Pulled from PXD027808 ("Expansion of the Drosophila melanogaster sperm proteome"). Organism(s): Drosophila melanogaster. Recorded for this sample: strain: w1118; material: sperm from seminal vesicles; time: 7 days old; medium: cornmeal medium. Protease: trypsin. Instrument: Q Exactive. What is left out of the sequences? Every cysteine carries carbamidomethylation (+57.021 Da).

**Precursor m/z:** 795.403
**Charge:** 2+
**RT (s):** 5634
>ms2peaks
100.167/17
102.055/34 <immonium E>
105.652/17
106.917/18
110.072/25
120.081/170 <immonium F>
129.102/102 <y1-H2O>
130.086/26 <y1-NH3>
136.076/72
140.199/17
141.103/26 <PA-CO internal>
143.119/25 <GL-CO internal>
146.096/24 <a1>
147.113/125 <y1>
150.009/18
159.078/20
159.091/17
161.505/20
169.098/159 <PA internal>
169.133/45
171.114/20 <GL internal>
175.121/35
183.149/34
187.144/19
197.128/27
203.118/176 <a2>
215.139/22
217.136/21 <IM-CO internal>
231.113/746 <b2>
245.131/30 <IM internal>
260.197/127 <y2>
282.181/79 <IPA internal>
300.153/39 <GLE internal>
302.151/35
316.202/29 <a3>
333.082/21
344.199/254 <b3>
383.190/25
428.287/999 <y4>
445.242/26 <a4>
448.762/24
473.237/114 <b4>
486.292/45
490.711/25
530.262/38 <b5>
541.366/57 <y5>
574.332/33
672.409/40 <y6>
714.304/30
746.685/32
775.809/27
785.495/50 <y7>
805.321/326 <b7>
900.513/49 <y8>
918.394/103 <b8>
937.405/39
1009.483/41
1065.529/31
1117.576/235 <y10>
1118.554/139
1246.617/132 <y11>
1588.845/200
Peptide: (+26)-FGLEGCDIMIPAIK
Reliability: strong
Mods: an acetaldehyde adduct on the N-terminus | Calculated monoisotopic mass: 1588.7993 Da | Intensity explained: 79% | Bond coverage: 11 of 13 | Organism: Drosophila melanogaster